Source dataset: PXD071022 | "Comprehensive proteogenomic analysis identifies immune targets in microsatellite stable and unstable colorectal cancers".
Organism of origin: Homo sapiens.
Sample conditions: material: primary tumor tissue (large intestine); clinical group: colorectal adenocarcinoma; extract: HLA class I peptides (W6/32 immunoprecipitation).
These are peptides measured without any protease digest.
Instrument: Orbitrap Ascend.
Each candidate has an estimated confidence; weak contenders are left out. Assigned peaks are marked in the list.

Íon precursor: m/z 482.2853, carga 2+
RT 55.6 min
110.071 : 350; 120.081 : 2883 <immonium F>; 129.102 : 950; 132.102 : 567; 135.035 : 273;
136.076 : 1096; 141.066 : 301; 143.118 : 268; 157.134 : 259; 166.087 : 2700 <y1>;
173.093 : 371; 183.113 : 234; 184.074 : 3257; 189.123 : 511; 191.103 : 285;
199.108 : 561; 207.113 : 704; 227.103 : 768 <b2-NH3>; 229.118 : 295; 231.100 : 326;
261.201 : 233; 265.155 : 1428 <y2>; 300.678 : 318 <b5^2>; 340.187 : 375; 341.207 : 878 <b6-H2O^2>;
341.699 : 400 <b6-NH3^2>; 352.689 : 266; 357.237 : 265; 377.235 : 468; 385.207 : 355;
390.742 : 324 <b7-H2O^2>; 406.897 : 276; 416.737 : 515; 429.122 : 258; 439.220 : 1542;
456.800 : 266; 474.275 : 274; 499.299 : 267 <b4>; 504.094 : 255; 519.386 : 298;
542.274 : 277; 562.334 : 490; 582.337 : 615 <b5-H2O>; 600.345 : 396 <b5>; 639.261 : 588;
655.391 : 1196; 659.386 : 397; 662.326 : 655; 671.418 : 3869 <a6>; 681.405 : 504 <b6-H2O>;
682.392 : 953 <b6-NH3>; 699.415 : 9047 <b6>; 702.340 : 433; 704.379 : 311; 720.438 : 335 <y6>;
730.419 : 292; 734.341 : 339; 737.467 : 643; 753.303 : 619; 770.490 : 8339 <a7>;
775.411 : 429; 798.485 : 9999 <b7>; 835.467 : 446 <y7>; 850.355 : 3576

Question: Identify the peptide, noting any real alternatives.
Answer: KDRVTVVF (confidence 99%)

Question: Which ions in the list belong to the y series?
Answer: y1, y2, y6 and y7.